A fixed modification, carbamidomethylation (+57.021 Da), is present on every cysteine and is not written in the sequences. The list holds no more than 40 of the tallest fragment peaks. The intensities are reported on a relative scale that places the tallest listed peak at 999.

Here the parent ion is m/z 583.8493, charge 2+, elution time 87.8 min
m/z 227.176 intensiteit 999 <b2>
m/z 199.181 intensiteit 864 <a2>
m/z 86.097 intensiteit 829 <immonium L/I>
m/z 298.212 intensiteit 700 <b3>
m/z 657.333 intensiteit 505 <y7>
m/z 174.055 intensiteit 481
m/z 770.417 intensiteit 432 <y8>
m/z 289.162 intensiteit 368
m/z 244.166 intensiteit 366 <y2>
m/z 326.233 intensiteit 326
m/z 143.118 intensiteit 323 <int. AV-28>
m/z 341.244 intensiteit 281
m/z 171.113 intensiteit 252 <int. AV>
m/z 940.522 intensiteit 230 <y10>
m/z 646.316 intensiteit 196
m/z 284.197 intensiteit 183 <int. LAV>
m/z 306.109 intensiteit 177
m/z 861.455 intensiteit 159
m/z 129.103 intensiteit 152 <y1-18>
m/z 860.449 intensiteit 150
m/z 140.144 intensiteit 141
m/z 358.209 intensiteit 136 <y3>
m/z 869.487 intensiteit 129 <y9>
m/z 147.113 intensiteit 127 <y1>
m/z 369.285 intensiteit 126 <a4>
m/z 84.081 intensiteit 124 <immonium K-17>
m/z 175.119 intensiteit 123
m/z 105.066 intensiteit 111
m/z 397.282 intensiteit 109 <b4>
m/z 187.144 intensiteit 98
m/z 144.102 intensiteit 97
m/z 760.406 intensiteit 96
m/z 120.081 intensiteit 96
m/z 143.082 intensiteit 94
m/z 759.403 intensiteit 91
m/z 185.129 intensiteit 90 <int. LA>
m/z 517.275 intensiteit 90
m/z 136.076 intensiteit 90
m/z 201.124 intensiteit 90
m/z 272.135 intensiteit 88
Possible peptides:
1) LLAVLGGNANPK | almost certain
Modified residues: none; Molecular formula: C52H91N15O15; Monoisotopic mass: 1165.6819 Da; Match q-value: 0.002; From protein: Large ribosomal subunit protein P2 (rplp-2.2, Q9U1X9); Position in protein: 8-19; Specificity: one end was not made by the enzyme

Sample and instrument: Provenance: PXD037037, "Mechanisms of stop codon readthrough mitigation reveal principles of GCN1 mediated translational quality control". The study's record names Caenorhabditis elegans and Homo sapiens. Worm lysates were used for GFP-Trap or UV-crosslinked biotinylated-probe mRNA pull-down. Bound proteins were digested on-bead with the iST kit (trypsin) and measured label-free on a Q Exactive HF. Digestion was done with trypsin. Tandem mass spectra were obtained on Q Exactive HF by means of HCD fragmentation.